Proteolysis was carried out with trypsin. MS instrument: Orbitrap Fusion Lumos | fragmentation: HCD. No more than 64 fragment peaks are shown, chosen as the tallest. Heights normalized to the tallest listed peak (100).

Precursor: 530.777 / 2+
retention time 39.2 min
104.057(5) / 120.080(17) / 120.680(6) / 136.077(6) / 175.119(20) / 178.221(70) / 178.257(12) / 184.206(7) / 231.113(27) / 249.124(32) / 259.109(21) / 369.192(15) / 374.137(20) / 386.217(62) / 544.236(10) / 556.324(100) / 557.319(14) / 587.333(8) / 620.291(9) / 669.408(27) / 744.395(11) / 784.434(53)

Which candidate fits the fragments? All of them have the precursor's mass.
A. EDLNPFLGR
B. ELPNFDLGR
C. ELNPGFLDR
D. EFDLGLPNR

D, i.e. EFDLGLPNR.

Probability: 99%
Fragment ions: F immonium = 120.080 | y(1)+ = 175.119 | a(2)+ = 249.124 | b(2)-H2O+ = 259.109 | y(3)-NH3+ = 369.192 | b(3)-H2O+ = 374.137 | y(3)+ = 386.217 | y(5)+ = 556.324 | y(6)+ = 669.408 | y(7)+ = 784.434